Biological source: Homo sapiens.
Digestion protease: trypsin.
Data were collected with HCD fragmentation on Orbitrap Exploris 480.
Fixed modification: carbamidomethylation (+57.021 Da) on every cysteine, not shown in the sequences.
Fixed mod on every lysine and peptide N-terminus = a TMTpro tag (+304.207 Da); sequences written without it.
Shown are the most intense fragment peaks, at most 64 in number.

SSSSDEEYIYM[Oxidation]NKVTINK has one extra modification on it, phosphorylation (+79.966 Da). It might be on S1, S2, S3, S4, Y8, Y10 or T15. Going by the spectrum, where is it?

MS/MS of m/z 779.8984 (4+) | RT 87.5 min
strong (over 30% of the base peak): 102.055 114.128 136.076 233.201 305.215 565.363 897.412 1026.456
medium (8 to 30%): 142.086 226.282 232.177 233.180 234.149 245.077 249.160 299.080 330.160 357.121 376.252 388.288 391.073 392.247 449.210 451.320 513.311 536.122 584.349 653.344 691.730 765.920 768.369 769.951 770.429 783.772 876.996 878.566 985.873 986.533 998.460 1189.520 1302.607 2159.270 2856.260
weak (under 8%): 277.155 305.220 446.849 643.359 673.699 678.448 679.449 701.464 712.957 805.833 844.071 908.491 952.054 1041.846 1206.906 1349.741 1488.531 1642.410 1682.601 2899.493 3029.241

Ion(s) y10^3 at 643.359, b8 at 1189.520 and b9 at 1302.607: match for Y10, no match for Y8. For y7^2 at 712.957 and y5 at 878.566, Y10 gives a match and placement on T15 gives none. Y10 accounts for b5 at 768.369, b6 at 897.412 and b7 at 1026.456, which S4 cannot do. Answer: Y10 (SSSSDEEYIY[Phospho]M[Oxidation]NKVTINK).

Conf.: very high, 99%
Peak identities: immonium E (102.055) | immonium Y (136.076) | cleaved tag (305.215) | b1 (392.247) | y1 (451.320) | y2 (565.363) | y10^3 (643.359) | b4 (653.344) | y3 (678.448) | y7^2 (712.957) | b5 (768.369) | y5 (878.566) | b6 (897.412) | a7 (998.460) | b7 (1026.456) | b8 (1189.520) | b9 (1302.607)